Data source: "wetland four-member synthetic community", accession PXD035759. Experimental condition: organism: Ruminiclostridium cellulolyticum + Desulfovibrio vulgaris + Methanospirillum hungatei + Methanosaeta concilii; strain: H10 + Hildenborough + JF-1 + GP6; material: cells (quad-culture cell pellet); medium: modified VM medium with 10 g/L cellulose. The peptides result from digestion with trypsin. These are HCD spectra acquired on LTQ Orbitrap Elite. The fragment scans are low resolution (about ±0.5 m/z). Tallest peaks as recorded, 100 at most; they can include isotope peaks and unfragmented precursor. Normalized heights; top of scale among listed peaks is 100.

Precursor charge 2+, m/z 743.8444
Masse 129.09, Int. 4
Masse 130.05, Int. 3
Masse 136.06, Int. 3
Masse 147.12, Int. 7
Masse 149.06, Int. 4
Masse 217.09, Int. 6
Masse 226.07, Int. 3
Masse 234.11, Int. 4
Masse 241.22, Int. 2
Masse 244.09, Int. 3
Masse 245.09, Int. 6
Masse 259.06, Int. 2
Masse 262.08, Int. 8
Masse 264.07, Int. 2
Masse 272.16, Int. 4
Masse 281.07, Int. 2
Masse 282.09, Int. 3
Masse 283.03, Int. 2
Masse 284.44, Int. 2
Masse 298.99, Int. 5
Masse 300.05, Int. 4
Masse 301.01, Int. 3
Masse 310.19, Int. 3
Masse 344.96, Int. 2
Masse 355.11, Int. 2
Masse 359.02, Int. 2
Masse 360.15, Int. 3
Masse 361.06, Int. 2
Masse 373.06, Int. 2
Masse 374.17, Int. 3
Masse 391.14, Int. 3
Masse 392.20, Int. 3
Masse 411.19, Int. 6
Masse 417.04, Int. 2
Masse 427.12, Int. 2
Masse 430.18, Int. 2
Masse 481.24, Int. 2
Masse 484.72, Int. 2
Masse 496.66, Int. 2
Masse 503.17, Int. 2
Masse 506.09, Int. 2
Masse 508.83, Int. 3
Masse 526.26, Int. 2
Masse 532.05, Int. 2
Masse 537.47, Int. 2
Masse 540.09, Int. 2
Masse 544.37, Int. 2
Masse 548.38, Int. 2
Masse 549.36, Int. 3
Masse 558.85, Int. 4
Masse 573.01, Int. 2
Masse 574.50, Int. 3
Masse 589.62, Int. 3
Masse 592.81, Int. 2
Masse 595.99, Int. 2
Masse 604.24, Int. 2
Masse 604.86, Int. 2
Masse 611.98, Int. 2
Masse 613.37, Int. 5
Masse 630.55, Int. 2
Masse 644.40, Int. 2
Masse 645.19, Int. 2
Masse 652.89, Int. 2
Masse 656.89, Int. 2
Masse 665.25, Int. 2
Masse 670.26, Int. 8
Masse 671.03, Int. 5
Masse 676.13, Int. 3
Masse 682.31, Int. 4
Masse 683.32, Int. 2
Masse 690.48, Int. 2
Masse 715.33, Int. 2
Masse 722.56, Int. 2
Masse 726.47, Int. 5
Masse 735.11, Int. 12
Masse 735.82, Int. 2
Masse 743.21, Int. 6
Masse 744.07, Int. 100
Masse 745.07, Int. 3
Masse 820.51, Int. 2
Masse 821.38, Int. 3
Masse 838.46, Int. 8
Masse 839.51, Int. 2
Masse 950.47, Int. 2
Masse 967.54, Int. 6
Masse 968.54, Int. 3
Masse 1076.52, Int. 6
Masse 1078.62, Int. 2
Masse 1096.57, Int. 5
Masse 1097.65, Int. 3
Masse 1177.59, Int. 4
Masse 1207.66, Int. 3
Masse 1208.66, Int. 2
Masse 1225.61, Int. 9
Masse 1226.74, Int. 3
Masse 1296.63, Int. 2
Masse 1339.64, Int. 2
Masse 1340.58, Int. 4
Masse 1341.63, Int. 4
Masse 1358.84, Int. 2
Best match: FNEEEGVRDTYK
Confidence: 99%
Alternatives: -
Molecular formula: C64H95N17O24; Calculated mass: 1485.6736 Da; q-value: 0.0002; Order not shown by the fragments: G6-V7
Peak annotations: 735.11 is parent-H2O^2+; 1225.61 is y10; 670.26 is y11^2+; 838.46 is y7; 262.08 is b2; 147.12 is y1; 967.54 is y8; 411.19 is y3; 1076.52 is b9; 245.09 is b2-NH3; 1096.57 is y9; 613.37 is y10^2+; 129.09 is y1-H2O; 234.11 is a2; 1177.59 is b10; 1341.63 is b11 iso1; 1340.58 is b11; 682.31 is y5; 1226.74 is y10 iso1; 968.54 is y8 iso1; 136.06 is imm. Y; 310.19 is y2; 374.17 is b3-NH3; 391.14 is b3; 1097.65 is y9 iso1; 244.09 is b2-H2O; 526.26 is y4; 839.51 is y7 iso1; 683.32 is y5 iso1; 950.47 is y8-NH3; 503.17 is b4-NH3; 1339.64 is y11